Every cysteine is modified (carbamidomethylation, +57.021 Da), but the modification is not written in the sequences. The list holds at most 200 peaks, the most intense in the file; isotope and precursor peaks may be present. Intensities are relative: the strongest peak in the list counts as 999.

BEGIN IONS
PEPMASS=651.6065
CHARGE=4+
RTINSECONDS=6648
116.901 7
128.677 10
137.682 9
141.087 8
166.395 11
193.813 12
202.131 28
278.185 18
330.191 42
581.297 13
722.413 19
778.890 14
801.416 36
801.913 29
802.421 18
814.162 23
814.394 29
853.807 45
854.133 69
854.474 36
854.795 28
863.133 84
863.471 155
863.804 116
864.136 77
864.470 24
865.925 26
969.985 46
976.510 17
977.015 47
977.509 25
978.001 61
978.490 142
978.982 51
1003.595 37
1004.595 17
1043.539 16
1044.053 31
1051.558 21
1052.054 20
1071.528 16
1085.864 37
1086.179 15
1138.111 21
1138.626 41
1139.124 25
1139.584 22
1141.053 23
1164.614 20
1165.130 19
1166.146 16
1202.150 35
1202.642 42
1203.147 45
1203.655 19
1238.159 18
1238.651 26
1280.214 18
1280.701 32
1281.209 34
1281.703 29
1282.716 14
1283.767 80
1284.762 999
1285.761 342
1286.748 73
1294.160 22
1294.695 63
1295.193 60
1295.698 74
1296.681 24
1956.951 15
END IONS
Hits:
1) LFLQKINELPTEETEIM[+15.9949]IVQAK 90%
Modifications: oxidation on M17; Calculated mass: 2602.3928 Da; Error: +1.6 ppm; Backbone bonds with an ion: 6 of 21; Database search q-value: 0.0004; Taxon: Homo sapiens; Observed mass: 2602.397 Da; Residues whose order the peaks leave open: L1-F2, L3-Q4, K5-E8, L9-E12, E13-V19, A21-K22
Marked peaks:
c20++ iso2	1203.147
c20++ iso1	1202.642
z3+	330.191
c8+	1003.595
z14++	801.416
c20++	1202.150
z14++ iso1	801.913
z2+	202.131
c19++	1138.111
c12++	722.413
c20++ iso3	1203.655
z14++ iso2	802.421
c2+	278.185
c8+ iso1	1004.595
z18++	1043.539
z10++	581.297

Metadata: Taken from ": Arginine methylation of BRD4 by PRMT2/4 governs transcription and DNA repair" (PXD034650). The sample derives from Homo sapiens. Conditions of this sample: strain: HEK293T; material: Myc-BRD4 immunoprecipitate gel band; genotype: overexpression of Myc-BRD4. Peptides were produced with trypsin as the protease. Instrument: Orbitrap Fusion Lumos; fragmentation: ETD.